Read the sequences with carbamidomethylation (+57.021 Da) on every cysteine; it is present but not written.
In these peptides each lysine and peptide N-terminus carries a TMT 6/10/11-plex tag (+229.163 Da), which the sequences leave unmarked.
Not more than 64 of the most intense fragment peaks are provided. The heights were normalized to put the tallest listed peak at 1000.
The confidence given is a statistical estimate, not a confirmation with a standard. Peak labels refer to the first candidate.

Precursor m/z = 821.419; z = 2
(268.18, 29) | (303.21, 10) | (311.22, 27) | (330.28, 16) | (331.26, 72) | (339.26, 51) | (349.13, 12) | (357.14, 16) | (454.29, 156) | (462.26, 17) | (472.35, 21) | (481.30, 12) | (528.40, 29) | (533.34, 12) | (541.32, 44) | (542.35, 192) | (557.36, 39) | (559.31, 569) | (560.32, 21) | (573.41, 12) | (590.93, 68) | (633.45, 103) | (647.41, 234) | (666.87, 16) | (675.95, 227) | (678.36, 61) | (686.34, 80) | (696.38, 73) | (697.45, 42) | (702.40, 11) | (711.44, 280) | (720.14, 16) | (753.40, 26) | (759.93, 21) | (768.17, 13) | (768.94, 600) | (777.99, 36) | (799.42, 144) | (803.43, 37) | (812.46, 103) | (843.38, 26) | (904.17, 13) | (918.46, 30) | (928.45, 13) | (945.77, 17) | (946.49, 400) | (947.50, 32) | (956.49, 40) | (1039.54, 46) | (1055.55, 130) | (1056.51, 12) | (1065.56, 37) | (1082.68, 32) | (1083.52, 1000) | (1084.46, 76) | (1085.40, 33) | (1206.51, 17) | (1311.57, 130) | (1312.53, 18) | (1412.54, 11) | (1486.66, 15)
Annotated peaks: 349.13 y4 | 462.26 y5 +L | 559.31 y6 +P | 696.38 y7 +H | 843.38 y8 +F | 956.49 y9 +L | 1311.57 y12 +PEE | 331.26 b1 +T | 557.36 b3 +PE | 686.34 b4 +E | 799.42 b5 +L | 946.49 b6 +F | 1083.52 b7 +H | 542.35 b7++ | 590.93 b8++ +P | 675.95 b10++ +LG | 711.44 b11++ +A | 768.94 b12++ +D | 541.32 y6-H2O | 678.36 y7-H2O | 928.45 b6-H2O | 1065.56 b7-H2O | 303.21 a1 | 918.46 a6 | 1055.55 a7 | 647.41 b9++ or y12-H2O++ | 812.46 prec-H2O++ | 560.32 y6 13C | 697.45 y7 13C | 947.50 b6 13C | 1084.46 b7 13C | 1312.53 y12 13C
Proposed peptide: TPEELFHPLGADS
Certainty: confident
Molecular formula: C71[13C]4H113N16[15N]O24 | Theoretical neutral mass: 1640.8249 Da | Share of listed intensity explained: 85% | Backbone bonds with an ion: 11 of 12 | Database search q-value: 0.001 | Source protein: Solute carrier family 2, facilitated glucose transporter member 1 (SLC2A1, P11166) | Taxon: Homo sapiens | Neutral mass: 1640.823 Da | Residues whose order the peaks leave open: P2-E3

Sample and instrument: The sample material stems from Homo sapiens. The sample was digested using trypsin. Data were collected with CID fragmentation on Orbitrap Fusion. Fragment tolerance: 0.5 m/z.